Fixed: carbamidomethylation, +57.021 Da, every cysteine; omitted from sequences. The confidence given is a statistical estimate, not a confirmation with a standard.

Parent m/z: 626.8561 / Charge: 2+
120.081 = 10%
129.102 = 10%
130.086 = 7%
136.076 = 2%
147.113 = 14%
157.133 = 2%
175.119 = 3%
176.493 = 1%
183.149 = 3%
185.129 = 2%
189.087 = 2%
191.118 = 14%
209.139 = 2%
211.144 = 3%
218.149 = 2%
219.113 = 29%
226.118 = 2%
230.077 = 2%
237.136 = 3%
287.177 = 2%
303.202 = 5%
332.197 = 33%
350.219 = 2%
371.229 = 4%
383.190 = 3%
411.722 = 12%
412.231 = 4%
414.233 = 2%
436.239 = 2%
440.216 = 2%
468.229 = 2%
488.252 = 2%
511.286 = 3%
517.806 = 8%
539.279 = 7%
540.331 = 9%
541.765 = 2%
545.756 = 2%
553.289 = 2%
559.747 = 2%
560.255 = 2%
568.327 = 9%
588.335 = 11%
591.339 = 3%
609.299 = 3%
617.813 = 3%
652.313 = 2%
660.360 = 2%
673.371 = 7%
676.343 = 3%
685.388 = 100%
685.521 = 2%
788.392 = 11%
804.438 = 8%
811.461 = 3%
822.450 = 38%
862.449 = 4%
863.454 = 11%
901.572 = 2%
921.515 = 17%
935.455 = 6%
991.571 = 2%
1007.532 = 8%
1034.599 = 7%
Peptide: AFLVHPGVEGVK (confidence 99%)
Monoisotopic mass: 1251.6976 Da
Precursor mass error: +0.1 ppm
Matched intensity: 76%
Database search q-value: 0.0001
Source protein: Acyl-CoA dehydrogenase family member 9, mitochondrial (LOC113505582, A0A7E5WTM1)
Organism: Trichoplusia ni
Peaks accounted for: y1 = 147.113; y3 = 303.202; y6 = 588.335; y7 = 685.388; y8 = 822.450; y8 2+ = 411.722; y9 = 921.515; y10 = 1034.599; y10 2+ = 517.806; y11 2+ = 591.339; b2 = 219.113; b3 = 332.197; b5 = 568.327; b10 = 1007.532; y1-H2O = 129.102; y1-NH3 = 130.086; y4-H2O = 414.233; y8-H2O = 804.438; a2 = 191.118; a5 = 540.331; int. VH-CO = 209.139; int. VH = 237.136; int. LVH = 350.219; int. PGVE = 383.190; int. PGVEG = 440.216; int. PGVEGV = 539.279; F immonium = 120.081

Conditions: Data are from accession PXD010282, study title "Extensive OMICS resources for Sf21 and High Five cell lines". Organisms in this study: Spodoptera frugiperda and Trichoplusia ni. Sample conditions: strain: High Five; material: cells; extract: tryptic peptides, high pH reversed-phase prefractionated; method: MaxQuant Andromeda peak list, HCD FTMS. The digest was prepared with trypsin. Charge deconvolution was applied to those fragments whose charge was readable.